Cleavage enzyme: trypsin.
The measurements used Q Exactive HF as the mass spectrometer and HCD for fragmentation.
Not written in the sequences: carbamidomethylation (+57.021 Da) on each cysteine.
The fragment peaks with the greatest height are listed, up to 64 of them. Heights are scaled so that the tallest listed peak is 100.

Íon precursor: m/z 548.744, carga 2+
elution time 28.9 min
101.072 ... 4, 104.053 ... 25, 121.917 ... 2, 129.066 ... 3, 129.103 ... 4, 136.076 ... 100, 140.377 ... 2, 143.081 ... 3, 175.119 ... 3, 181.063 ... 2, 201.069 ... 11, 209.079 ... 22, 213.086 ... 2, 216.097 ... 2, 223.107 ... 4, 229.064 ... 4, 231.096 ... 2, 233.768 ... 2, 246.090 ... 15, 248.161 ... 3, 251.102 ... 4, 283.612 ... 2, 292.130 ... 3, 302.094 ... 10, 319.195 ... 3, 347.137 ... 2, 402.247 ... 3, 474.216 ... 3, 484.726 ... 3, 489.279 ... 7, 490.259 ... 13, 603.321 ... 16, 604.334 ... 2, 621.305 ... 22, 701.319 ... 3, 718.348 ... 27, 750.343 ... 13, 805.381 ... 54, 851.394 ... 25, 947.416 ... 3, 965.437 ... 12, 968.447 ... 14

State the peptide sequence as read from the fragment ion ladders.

Neutral mass 1095.473 Da (precursor m/z 548.744, 2+).

For the y series, read from the C-terminus and start from water plus a proton (19.018):
y2 248.161: +229.143 = a mass that would fit K + T
y3 319.195: +71.034 = A
y5 490.259: +171.064 = a mass that would fit G + N
y6 621.305: +131.046 = M
y7 750.343: +129.038 = E
y8 851.394: +101.051 = T
y9 965.437: +114.043 = N
From the last y ion up to MH+: 131.04 = M

The b ladder begins at 1.007 (a proton) and is read from the N-terminus:
b2 246.090: +245.083 = a mass that would fit M + N
b3 347.137: +101.047 = T

From these steps alone: MNTEM<gap 171.064>A<gap 229.143>.

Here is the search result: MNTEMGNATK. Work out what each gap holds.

- GN: calculated 171.064, observed 171.064
- TK: calculated 229.143, observed 229.143
The whole peptide comes to 1095.469 Da, against 1095.473 measured.

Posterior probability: 99%
Fragment ions:
- 104.05: imm(M)
- 129.10: y1-H2O
- 229.06: b2-NH3
- 246.09: b2
- 248.16: y2
- 319.20: y3
- 347.14: b3
- 474.22: y9-H2O++
- 490.26: y5
- 621.31: y6
- 750.34: y7
- 851.39: y8
- 947.42: y9-H2O
- 965.44: y9